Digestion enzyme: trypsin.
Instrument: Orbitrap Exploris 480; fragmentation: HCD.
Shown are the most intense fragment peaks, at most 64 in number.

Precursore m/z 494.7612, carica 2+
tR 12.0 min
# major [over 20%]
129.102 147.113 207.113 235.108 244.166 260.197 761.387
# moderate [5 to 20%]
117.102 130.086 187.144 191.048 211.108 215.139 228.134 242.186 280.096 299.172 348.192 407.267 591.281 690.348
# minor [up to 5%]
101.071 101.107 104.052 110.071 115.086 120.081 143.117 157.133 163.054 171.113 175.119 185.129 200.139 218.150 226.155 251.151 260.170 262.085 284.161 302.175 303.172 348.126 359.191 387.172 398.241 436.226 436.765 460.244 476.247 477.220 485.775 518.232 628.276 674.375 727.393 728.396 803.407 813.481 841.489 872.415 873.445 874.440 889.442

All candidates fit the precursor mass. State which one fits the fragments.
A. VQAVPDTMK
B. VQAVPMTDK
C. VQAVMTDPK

Best fit: C
The b and y ions that match come to 8 for A, 9 for B and 11 for C.

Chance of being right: 99%
Matched peaks:
* 101.071 = immonium Q
* 101.107 = immonium K
* 104.052 = immonium M
* 129.102 = y1-H2O
* 130.086 = y1-NH3
* 147.113 = y1
* 200.139 = a2
* 211.108 = b2-NH3
* 226.155 = y2-H2O
* 228.134 = b2
* 244.166 = y2
* 299.172 = b3
* 348.126 = MTD internal
* 359.191 = y3
* 398.241 = b4
* 436.226 = y8-H2O(2+)
* 460.244 = y4
* 591.281 = y5
* 690.348 = y6
* 761.387 = y7
* 872.415 = y8-NH3
* 889.442 = y8